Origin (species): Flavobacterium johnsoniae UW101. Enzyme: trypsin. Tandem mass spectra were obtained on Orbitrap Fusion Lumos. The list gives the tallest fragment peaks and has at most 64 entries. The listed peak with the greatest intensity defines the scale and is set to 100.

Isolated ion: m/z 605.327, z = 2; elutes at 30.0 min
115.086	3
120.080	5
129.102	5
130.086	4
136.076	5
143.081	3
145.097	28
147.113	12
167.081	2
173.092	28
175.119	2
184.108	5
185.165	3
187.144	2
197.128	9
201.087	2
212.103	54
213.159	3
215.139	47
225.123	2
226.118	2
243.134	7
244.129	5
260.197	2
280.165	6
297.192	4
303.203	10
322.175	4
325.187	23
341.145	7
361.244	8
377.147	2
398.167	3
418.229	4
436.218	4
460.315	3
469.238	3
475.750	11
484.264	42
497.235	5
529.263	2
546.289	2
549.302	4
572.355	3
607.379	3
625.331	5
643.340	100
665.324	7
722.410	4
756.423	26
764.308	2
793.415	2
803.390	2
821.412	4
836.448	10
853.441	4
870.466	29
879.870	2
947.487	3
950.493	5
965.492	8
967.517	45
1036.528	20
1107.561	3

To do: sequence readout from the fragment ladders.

Neutral mass 1208.639 Da (precursor m/z 605.327, 2+).

y series read C-terminus first; origin at water plus a proton (19.018):
y1 147.113: +128.095 = K
y 303.203: +156.090 = a gap (could be R, or G + V, in either order)
y 418.229: +115.026 = D
y 546.289: +128.060 = Q
y 643.340: +97.051 = P
y 756.423: +113.083 = L/I
y 870.466: +114.043 = N
y 967.517: +97.051 = P
The gap from the last y ion to the whole peptide (MH+) is 242.13, which corresponds to a gap (could be E + L/I, or K + N, in either order)

These steps get as far as <gap 242.13>PNLPQD<gap 156.090>K, leaving the gaps open. L = Leu or Ile.

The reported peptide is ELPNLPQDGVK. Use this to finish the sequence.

242.13 = EL (calculated 242.127)
156.090 = GV (calculated 156.090)
The peptide's calculated mass is 1208.640 Da.

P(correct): 99%
Peaks accounted for: 147.113 (y1) | 303.203 (y3) | 418.229 (y4) | 546.289 (y5) | 643.340 (y6) | 322.175 (y6^2+) | 756.423 (y7) | 870.466 (y8) | 967.517 (y9) | 484.264 (y9^2+) | 243.134 (b2) | 129.102 (y1-H2O) | 130.086 (y1-NH3) | 529.263 (y5-NH3) | 625.331 (y6-H2O) | 853.441 (y8-NH3) | 950.493 (y9-NH3) | 475.750 (y9-NH3^2+) | 225.123 (b2-H2O) | 436.218 (b4-H2O) | 549.302 (b5-H2O) | 215.139 (a2) | 184.108 (internal PN-CO) | 212.103 (internal PN) | 226.118 (internal PQ) | 325.187 (internal LPN) | 341.145 (internal PQD) | 398.167 (internal PQDG) | 497.235 (internal PQDGV) | 665.324 (internal PNLPQD)
Probable co-eluting peptide: TAAENDFVTLK (2+, m/z 604.81): 173.092 (b2) | 244.129 (b3) | 260.197 (y2) | 361.244 (y3) | 460.315 (y4) | 607.379 (y5) | 722.410 (y6) | 836.448 (y7) | 965.492 (y8) | 1036.528 (y9) | 1107.561 (y10)